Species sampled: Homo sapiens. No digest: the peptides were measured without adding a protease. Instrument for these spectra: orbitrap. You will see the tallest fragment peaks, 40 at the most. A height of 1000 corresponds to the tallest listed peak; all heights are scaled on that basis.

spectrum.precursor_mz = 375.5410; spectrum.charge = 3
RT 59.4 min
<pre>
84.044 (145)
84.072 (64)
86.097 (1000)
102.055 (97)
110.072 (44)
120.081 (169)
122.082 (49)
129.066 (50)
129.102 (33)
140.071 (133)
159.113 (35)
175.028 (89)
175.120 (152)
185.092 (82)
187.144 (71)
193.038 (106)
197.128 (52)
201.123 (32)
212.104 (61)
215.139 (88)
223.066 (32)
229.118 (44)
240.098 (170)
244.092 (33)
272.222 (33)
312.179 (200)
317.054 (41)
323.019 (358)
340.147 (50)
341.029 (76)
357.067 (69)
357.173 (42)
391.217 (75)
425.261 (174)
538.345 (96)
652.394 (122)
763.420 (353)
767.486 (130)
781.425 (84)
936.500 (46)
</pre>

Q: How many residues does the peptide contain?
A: Number of residues: 9.

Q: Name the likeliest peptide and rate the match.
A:
- ETIENLLHR (prob. 0.99)

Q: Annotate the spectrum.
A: 86.097 -> L/I immonium, 763.420 -> y6-H2O, 312.179 -> y2, 425.261 -> y3, 175.120 -> y1, 84.044 -> E-H2O immonium, 652.394 -> y5, 102.055 -> a1, 538.345 -> y4, 215.139 -> int TI, 781.425 -> y6, 391.217 -> y6^2+, 187.144 -> int TI-CO, 197.128 -> int TI-H2O, 110.072 -> H immonium, 357.173 -> int IEN, 244.092 -> int EN